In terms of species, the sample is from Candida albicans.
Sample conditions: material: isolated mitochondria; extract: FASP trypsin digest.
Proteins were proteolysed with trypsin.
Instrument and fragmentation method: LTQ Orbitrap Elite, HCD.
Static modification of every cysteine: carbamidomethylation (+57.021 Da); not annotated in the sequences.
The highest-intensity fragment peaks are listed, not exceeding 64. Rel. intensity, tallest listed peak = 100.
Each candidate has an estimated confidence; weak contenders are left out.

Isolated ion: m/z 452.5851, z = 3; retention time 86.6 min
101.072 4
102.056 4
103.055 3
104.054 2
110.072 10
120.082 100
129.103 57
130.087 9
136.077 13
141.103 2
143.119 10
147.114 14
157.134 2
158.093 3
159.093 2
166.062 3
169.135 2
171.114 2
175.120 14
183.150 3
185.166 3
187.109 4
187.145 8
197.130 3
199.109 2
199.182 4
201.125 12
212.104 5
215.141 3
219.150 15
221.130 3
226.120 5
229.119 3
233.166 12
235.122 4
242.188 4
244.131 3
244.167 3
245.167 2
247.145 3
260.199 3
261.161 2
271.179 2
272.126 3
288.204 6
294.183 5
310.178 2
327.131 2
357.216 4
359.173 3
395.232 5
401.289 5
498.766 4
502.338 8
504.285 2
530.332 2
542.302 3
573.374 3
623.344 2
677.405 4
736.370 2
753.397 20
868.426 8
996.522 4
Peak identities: 147.114 [y1], 294.183 [y2], 395.232 [y3], 542.302 [y4], 753.397 [y6], 868.426 [y7], 996.522 [y8], 498.766 [y8^2+], 247.145 [b2], 129.103 [y1-18], 130.087 [y1-17], 736.370 [y6-17], 219.150 [a2], 212.104 [int(PN)], 233.166 [int(FL-28)], 242.188 [int(LK)], 244.131 [int(KD)], 261.161 [int(FL)], 327.131 [int(DPN)], 357.216 [int(LKD)], 359.173 [int(PNF)], 504.285 [int(FLKD)], 120.082 [Imm-F]
Peptide call: VFLKDPNFTFK 99%
Formula: C67H98N14O16 | Calculated mass: 1354.7285 Da | Precursor mass error: +3.6 ppm | Share of listed intensity explained: 62% | Protein: Lmo1p (LMO1, A0A1D8PR98) | Location: 287-297 | Protein's organism: Candida albicans